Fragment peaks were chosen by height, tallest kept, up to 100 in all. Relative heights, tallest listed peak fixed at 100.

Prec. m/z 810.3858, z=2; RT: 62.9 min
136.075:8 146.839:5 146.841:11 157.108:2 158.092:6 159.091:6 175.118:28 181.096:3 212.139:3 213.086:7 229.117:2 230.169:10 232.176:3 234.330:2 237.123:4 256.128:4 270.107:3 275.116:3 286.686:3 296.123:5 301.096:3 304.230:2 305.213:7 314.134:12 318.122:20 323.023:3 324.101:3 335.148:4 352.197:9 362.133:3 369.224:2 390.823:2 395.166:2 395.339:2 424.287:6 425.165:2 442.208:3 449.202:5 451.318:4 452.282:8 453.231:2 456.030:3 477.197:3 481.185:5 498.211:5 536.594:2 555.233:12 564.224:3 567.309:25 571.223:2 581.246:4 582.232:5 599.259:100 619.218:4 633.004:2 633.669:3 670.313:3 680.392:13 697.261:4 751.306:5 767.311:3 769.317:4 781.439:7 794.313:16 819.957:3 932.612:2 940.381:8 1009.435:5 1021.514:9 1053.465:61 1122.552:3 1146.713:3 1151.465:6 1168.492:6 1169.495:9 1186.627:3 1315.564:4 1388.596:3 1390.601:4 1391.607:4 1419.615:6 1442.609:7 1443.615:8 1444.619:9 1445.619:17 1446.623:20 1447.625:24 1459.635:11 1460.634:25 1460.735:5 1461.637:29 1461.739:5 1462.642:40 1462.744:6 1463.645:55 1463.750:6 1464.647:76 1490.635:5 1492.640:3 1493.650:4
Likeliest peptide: [+304.2071]-FDLEPDTYC[+57.0215]R
How sure: very high, 99%
PTMs: a TMTpro tag on the N-terminus and carbamidomethylation on C9
Error: -3.2 ppm
Intensity explained: 41%
Backbone bonds with an ion: 7 of 9
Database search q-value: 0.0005
Organism: Homo sapiens
Measured neutral mass: 1618.757 Da
Assigned peaks: 175.12 = y1; 335.15 = y2; 498.21 = y3; 599.26 = y4; 940.38 = y7; 1053.47 = y8; 1168.49 = y9; 452.28 = b1; 567.31 = b2; 680.39 = b3; 1021.51 = b6; 1122.55 = b7; 157.11 = y1-H2O; 158.09 = y1-NH3; 318.12 = y2-NH3; 481.19 = y3-NH3; 581.25 = y4-H2O; 582.23 = y4-NH3; 697.26 = y5-NH3; 794.31 = y6-NH3; 1151.47 = y9-NH3; 424.29 = a1; 296.12 = int. PDT-H2O; 314.13 = int. PDT; 477.20 = int. PDTY; 136.08 = imm(Y); 305.21 = intact tag; 1169.50 = y9 M+1

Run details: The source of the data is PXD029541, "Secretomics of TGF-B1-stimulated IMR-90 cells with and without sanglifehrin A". The sample was prepared from Homo sapiens. The sample: strain: IMR-90; material: lung fibroblast culture supernatant (secretome); method: TMT multiplexed, Orbitrap Fusion Lumos; extract: tryptic peptides. Proteins were proteolysed with trypsin.